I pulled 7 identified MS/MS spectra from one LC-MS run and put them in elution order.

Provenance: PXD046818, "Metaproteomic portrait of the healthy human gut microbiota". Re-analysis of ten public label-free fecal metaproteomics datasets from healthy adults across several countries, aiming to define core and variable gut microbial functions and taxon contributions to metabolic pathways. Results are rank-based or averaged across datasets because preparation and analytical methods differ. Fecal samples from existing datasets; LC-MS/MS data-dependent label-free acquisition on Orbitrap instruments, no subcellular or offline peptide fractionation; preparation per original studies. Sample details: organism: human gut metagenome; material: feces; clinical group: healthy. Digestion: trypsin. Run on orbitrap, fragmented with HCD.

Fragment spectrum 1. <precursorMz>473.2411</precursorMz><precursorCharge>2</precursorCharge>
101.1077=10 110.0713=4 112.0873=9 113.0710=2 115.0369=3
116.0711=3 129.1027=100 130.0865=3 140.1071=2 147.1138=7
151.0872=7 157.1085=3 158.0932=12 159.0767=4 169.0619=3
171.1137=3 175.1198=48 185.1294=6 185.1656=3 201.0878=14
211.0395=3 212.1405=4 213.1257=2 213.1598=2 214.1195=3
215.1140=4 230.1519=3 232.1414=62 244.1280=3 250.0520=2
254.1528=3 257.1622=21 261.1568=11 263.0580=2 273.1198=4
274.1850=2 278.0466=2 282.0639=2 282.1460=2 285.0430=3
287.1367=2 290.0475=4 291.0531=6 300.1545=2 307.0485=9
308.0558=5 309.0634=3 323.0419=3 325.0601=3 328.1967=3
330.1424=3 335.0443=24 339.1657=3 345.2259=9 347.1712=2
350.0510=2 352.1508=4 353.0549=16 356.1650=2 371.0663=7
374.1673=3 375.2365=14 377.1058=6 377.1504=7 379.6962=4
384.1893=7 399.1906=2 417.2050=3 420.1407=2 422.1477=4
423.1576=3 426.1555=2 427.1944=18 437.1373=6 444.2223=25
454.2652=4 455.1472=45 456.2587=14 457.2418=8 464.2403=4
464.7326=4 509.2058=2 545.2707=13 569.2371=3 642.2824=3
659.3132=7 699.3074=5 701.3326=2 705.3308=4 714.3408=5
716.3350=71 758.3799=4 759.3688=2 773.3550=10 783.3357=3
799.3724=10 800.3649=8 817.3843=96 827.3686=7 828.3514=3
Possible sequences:
1. KTGNTPDGR, 99%
Fragment annotation:
101.1077 → a1
112.0873 → R-17 immonium
157.1085 → y1-18
158.0932 → y1-17
159.0767 → int. TG
175.1198 → y1
212.1405 → b2-18
213.1257 → b2-17
215.1140 → y2-17
230.1519 → b2
232.1414 → y2
273.1198 → int. TGN
330.1424 → y3-17
347.1712 → y3
374.1673 → int. TGNT
384.1893 → b4-17
427.1944 → y4-17
444.2223 → y4
464.2403 → p-18^2+
464.7326 → p-17^2+
545.2707 → y5
642.2824 → y6-17
659.3132 → y6
699.3074 → y7-17
714.3408 → b7
716.3350 → y7
799.3724 → y8-18
800.3649 → y8-17
817.3843 → y8

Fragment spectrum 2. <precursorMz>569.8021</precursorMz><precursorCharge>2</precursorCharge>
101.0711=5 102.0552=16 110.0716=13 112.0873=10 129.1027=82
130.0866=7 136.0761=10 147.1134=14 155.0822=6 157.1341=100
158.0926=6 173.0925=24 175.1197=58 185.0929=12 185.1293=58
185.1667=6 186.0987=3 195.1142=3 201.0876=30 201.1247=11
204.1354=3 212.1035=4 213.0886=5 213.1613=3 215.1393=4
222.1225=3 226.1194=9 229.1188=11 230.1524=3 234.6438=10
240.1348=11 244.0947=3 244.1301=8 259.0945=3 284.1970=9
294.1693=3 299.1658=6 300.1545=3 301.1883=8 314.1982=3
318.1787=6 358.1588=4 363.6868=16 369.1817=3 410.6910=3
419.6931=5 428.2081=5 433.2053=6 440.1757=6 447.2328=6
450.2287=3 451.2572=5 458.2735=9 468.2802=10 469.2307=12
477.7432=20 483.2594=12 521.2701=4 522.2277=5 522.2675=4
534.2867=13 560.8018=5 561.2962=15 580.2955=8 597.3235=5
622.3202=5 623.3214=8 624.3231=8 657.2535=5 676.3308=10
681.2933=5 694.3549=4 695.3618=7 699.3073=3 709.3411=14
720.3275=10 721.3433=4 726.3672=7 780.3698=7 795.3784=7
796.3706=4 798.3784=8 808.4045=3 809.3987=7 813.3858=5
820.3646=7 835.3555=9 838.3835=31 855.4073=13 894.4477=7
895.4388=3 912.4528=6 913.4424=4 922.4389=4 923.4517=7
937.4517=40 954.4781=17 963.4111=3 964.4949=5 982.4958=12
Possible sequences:
1. AIVEEEHRR, 99%
Fragment annotation:
102.0552 → E immonium
110.0716 → H immonium
112.0873 → R-17 immonium
157.1341 → a2
158.0926 → y1-17
175.1197 → y1
185.1293 → b2
185.1667 → int. IV-28
201.1247 → int. VE-28
213.1613 → int. IV
229.1188 → int. VE
259.0945 → int. EE
284.1970 → b3
294.1693 → int. HR
299.1658 → y4^2+
314.1982 → y2-17
363.6868 → y5^2+
419.6931 → y6-17^2+
428.2081 → y6^2+
451.2572 → y3-17
468.2802 → y3
469.2307 → y7-17^2+
477.7432 → y7^2+
534.2867 → y8^2+
560.8018 → p-18^2+
561.2962 → p-17^2+
580.2955 → y4-17
597.3235 → y4
709.3411 → y5-17
726.3672 → y5
838.3835 → y6-17
855.4073 → y6
937.4517 → y7-17
954.4781 → y7
964.4949 → b8

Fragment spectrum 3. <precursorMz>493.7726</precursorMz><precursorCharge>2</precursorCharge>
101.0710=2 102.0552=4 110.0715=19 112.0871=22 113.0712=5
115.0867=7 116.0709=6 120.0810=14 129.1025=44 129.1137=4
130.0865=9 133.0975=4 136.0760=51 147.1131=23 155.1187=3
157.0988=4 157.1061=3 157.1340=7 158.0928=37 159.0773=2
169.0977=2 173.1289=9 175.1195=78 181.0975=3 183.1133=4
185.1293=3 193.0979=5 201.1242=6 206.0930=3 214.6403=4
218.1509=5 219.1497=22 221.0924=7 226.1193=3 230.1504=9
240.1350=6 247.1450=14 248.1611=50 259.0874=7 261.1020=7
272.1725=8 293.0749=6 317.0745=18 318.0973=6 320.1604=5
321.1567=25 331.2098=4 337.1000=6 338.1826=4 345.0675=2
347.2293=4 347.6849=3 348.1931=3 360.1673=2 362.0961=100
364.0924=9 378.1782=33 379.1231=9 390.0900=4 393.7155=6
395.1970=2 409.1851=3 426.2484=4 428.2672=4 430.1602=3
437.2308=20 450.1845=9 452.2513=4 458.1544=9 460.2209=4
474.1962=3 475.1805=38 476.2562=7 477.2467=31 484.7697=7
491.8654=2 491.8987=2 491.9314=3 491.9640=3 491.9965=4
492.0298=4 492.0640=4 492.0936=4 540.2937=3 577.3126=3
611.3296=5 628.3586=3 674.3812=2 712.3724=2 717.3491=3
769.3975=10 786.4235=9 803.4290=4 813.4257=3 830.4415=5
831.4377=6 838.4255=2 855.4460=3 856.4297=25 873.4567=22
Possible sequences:
1. ISGTAERPR, 99%
Fragment annotation:
102.0552 → E immonium
112.0871 → R-17 immonium
129.1137 → R immonium
158.0928 → y1-17
173.1289 → a2
175.1195 → y1
183.1133 → b2-18
201.1242 → b2
230.1504 → a3
240.1350 → b3-18
272.1725 → y2
393.7155 → y7^2+
437.2308 → y8^2+
484.7697 → p-18^2+
540.2937 → y4-17
611.3296 → y5-17
628.3586 → y5
712.3724 → y6-17
769.3975 → y7-17
786.4235 → y7
855.4460 → y8-18
856.4297 → y8-17
873.4567 → y8

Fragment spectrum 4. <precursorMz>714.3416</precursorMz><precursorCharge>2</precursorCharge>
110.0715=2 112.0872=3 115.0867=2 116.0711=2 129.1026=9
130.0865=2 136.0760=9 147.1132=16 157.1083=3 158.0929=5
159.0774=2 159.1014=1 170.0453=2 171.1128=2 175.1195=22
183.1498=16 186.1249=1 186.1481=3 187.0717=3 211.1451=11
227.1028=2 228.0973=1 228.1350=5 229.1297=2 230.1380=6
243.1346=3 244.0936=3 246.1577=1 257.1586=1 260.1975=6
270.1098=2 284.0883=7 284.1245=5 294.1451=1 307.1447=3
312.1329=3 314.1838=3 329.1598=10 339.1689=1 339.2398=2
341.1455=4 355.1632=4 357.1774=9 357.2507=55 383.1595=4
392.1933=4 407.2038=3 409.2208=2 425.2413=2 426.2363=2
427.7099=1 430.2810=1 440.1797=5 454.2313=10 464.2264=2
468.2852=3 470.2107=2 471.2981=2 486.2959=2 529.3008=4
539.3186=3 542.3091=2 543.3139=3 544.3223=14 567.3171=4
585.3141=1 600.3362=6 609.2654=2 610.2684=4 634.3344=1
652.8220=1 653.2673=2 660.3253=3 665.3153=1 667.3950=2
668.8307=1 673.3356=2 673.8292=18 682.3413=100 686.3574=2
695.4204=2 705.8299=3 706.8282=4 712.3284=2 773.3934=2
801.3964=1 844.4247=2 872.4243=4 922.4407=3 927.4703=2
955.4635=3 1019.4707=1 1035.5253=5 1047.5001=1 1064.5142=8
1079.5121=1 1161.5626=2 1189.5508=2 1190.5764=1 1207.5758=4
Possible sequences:
1. RGDIGNTSAM(ox)YAR, 90%
Fragment annotation:
112.0872 → R-17 immonium
136.0760 → Y immonium
157.1083 → y1-18
158.0929 → y1-17
175.1195 → y1
229.1297 → y2-17
246.1577 → y2
312.1329 → b3-17
329.1598 → b3
392.1933 → y3-17
409.2208 → y3
427.7099 → b9-18^2+
610.2684 → y5-17
682.3413 → p-64^2+
705.8299 → p-17^2+
773.3934 → a8
801.3964 → b8
872.4243 → b9
922.4407 → y9-64
955.4635 → b10-64
1019.4707 → b10
1035.5253 → y10-64
1207.5758 → y12-64

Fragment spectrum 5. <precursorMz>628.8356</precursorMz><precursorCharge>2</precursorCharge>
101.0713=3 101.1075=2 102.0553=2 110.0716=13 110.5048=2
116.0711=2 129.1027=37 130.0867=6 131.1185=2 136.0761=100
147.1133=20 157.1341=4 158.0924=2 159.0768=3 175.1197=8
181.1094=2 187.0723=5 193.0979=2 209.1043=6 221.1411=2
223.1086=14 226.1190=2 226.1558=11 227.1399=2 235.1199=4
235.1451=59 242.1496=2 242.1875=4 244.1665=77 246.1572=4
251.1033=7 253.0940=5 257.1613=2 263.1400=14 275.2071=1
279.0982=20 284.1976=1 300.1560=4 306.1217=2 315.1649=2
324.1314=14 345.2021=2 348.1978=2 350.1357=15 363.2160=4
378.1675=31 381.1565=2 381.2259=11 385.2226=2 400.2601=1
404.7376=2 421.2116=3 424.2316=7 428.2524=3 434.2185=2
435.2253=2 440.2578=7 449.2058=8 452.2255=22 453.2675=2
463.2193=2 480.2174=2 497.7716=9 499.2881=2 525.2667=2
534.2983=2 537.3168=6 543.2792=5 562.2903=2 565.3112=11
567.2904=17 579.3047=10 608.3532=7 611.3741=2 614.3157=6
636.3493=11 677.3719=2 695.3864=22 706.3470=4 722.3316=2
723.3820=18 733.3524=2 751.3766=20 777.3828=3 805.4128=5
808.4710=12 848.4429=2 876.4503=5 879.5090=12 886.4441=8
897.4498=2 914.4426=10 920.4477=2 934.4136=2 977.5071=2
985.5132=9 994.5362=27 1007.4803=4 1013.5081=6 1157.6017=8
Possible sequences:
1. VYDALKDAHPK, 99%
Fragment annotation:
101.1075 → K immonium
110.0716 → H immonium
129.1027 → y1-18
130.0867 → y1-17
136.0761 → Y immonium
147.1133 → y1
159.0768 → int. DA-28
181.1094 → int. AH-28
187.0723 → int. DA
209.1043 → int. AH
226.1558 → y2-18
227.1399 → y2-17
235.1199 → int. HP
235.1451 → a2
242.1875 → int. LK
244.1665 → y2
251.1033 → int. YD-28
263.1400 → b2
279.0982 → int. YD
300.1560 → int. DAL
315.1649 → int. KDA
324.1314 → int. DAH
348.1978 → y6^2+
350.1357 → int. YDA
363.2160 → y3-18
378.1675 → b3
381.2259 → y3
404.7376 → y7^2+
421.2116 → a4
428.2524 → int. DALK
440.2578 → y8^2+
449.2058 → b4
452.2255 → int. KDAH
463.2193 → int. YDAL
497.7716 → y9^2+
534.2983 → a5
562.2903 → b5
567.2904 → y5
579.3047 → y10^2+
677.3719 → y6-18
695.3864 → y6
805.4128 → b7
808.4710 → y7
876.4503 → b8
879.5090 → y8
977.5071 → y9-17
985.5132 → a9
994.5362 → y9
1013.5081 → b9
1157.6017 → y10

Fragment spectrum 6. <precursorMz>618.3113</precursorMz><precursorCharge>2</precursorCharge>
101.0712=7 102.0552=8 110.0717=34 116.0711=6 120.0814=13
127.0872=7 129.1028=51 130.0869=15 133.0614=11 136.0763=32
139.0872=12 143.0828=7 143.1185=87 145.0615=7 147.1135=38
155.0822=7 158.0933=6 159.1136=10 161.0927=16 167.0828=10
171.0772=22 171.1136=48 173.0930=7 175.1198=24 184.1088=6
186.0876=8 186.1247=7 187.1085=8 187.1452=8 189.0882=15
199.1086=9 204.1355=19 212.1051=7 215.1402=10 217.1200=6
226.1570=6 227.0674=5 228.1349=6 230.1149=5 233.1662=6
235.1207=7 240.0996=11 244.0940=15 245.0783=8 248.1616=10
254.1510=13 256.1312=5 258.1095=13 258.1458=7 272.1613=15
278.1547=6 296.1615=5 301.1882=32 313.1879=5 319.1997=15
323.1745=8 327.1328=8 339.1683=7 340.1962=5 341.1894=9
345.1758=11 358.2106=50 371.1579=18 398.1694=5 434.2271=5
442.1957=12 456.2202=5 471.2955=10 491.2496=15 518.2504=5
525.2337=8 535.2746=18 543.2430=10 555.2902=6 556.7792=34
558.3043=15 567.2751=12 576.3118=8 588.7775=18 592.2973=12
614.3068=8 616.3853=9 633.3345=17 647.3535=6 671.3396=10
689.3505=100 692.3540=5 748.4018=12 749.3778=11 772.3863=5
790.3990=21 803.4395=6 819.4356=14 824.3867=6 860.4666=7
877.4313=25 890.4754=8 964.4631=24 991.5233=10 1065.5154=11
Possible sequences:
1. GLTSSTPTGDATK, 99%
Fragment annotation:
129.1028 → y1-18
130.0869 → y1-17
143.1185 → a2
147.1135 → y1
171.1136 → b2
244.0940 → int. GDA
248.1616 → y2
254.1510 → b3-18
256.1312 → int. PTG
272.1613 → b3
301.1882 → y3-18
319.1997 → y3
345.1758 → y7^2+
371.1579 → int. PTGD
434.2271 → y4
442.1957 → int. PTGDA
491.2496 → y5
543.2430 → int. PTGDAT
592.2973 → y6
671.3396 → y7-18
689.3505 → y7
772.3863 → y8-18
790.3990 → y8
877.4313 → y9
964.4631 → y10
1065.5154 → y11

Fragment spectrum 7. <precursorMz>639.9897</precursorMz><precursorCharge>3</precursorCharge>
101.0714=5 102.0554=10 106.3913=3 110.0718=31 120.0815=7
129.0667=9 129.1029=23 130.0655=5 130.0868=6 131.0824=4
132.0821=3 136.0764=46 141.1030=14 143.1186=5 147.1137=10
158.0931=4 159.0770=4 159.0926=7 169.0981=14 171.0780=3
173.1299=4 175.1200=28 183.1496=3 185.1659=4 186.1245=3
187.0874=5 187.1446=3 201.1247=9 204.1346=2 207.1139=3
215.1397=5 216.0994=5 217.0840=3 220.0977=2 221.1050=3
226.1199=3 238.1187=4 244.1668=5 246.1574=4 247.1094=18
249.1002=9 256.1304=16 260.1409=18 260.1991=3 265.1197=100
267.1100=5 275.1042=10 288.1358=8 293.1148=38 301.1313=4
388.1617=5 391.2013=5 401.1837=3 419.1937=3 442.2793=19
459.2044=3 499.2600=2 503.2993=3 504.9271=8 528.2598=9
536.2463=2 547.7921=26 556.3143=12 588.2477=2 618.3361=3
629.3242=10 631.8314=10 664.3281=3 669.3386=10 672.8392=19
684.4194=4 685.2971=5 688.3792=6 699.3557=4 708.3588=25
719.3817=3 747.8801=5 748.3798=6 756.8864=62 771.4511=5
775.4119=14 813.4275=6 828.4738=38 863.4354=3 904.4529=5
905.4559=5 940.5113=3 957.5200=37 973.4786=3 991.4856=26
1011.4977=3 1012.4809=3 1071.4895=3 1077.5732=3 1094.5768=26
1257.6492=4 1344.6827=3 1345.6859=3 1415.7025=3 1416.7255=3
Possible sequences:
1. EYLPASYHEGSKNPVAR, 99%
Fragment annotation:
102.0554 → a1
110.0718 → H immonium
131.0824 → int. AS-28
136.0764 → Y immonium
141.1030 → int. PA-28
158.0931 → y1-17
159.0770 → int. AS
169.0981 → int. PA
175.1200 → y1
238.1187 → int. PAS-18
246.1574 → y2
249.1002 → int. HE-18
256.1304 → int. PAS
265.1197 → a2
267.1100 → int. HE
275.1042 → b2-18
293.1148 → b2
301.1313 → int. YH
388.1617 → int. SYH
419.1937 → int. PASY
442.2793 → y4
459.2044 → int. ASYH
504.9271 → y14^3+
547.7921 → y10^2+
629.3242 → y11^2+
664.3281 → y12-17^2+
672.8392 → y12^2+
684.4194 → y6
685.2971 → int. PASYHE
699.3557 → y13-18^2+
708.3588 → y13^2+
747.8801 → y14-18^2+
748.3798 → y14-17^2+
756.8864 → y14^2+
771.4511 → y7
813.4275 → y15^2+
828.4738 → y8
957.5200 → y9
1094.5768 → y10
1257.6492 → y11
1344.6827 → y12
1345.6859 → y12 M+1
1415.7025 → y13